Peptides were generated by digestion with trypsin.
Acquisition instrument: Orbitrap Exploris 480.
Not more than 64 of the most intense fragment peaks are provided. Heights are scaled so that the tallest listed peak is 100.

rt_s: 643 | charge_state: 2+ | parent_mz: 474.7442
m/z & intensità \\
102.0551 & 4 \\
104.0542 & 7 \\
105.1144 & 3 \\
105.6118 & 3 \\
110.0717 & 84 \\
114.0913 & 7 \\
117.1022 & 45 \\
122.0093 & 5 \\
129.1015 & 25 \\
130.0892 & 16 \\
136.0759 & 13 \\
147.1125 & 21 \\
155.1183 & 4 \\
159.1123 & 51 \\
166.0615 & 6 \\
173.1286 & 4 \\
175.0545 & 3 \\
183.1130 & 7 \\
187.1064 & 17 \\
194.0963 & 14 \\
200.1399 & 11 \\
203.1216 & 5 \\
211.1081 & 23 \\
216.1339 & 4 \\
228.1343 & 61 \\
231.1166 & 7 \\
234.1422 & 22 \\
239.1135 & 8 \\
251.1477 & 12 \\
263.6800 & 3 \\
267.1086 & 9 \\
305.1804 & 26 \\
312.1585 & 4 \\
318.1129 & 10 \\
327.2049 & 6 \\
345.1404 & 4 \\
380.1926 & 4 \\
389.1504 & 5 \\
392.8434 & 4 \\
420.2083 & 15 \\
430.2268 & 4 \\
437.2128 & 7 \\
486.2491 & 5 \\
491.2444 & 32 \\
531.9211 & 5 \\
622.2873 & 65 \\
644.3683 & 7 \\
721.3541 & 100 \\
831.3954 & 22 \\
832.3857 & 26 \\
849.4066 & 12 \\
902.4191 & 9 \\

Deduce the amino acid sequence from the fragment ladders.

A neutral mass of 947.474 Da follows from the precursor at m/z 474.7442 with charge 2+.

Series: y; read from: C-terminus; start: water plus a proton (19.018):
y1 147.1125: +128.0947 = K
y2 234.1422: +87.0297 = S
y3 305.1804: +71.0382 = A
y4 420.2083: +115.0279 = D
y5 491.2444: +71.0361 = A
y6 622.2873: +131.0429 = M
y7 721.3541: +99.0668 = V
y8 849.4066: +128.0525 = Q
The gap from the last y ion to the whole peptide (MH+) is 99.07, which corresponds to V

Start at 1.007 (a proton) and follow the b series from the N-terminus:
b2 228.1343: +227.1270 = perhaps A + R, or L/I + N, or Q + V (order unknown)
b3 327.2049: +99.0706 = V

matched_peptide = VQVMADASK; calculated_mass = 947.475 Da.

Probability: 99%
Marked peaks:
721.35: y7
622.29: y6
228.13: b2
491.24: y5
305.18: y3
832.39: y8-NH3
129.10: y1-H2O
211.11: b2-NH3
234.14: y2
831.40: y8-H2O
147.11: y1
420.21: y4
849.41: y8
200.14: a2
318.11: internal MAD
104.05: imm(M)
231.12: internal VM
327.20: b3
389.15: internal MADA
203.12: internal VM-CO
345.14: internal ADAS
216.13: y2-H2O